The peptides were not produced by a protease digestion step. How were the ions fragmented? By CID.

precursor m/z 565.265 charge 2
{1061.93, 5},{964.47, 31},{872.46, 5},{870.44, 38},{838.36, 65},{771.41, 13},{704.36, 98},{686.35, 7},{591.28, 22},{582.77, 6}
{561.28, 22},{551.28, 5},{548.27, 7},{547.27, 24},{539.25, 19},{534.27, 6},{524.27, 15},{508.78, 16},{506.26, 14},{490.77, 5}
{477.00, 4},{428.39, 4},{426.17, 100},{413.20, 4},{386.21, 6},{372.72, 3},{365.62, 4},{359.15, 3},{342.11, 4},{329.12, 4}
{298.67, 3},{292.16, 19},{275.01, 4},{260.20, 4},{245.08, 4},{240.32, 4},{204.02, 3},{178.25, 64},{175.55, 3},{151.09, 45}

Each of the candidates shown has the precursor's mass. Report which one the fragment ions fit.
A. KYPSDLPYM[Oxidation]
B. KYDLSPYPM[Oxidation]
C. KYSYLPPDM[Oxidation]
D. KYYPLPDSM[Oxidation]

Select A (KYPSDLPYM[Oxidation]). The b and y ions that match come to 8 for A, 5 for B, 3 for C and 3 for D.

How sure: high
Identified fragments: 292.16 b2+ | 329.12 y2+ | 413.20 internal PSDL | 426.17 y3+ | 539.25 y4+ | 591.28 b5+ | 686.35 b6-H2O+ | 704.36 b6+ | 838.36 y7+ | 964.47 b8+